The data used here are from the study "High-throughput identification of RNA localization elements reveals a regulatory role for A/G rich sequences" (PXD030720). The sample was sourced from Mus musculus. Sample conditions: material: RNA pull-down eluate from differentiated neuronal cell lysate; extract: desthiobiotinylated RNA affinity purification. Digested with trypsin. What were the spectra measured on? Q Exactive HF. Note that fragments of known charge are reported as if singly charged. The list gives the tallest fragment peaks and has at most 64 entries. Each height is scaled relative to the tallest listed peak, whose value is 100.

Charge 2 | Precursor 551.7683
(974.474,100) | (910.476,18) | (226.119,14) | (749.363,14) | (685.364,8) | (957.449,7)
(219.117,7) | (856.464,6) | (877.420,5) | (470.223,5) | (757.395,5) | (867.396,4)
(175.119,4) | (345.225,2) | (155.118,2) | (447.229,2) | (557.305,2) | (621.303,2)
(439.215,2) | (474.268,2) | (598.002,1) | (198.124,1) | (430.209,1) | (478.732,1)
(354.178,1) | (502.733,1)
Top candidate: GAPQQM(ox)EVAR - firm
PTMs: oxidation on M6
Chemical formula: C44H75N15O16S
Theoretical neutral mass: 1101.5237 Da
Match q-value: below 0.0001
Protein match: Far upstream element (FUSE) binding protein 3 (Fubp3, Q3TIX6)
Position in protein: 409-418
Measured neutral mass: 1101.522 Da
Marked peaks: {"175.119": "y(1)", "345.225": "y(3)", "474.268": "y(4)", "621.303": "y(5)", "749.363": "y(6)", "877.420": "y(7)", "439.215": "y(7)²⁺", "974.474": "y(8)", "226.119": "b(3)", "354.178": "b(4)", "557.305": "y(5)-CH4SO", "685.364": "y(6)-CH4SO", "430.209": "y(7)-H2O²⁺", "910.476": "y(8)-CH4SO", "957.449": "y(8)-NH3", "478.732": "y(8)-H2O²⁺", "198.124": "a(3)"}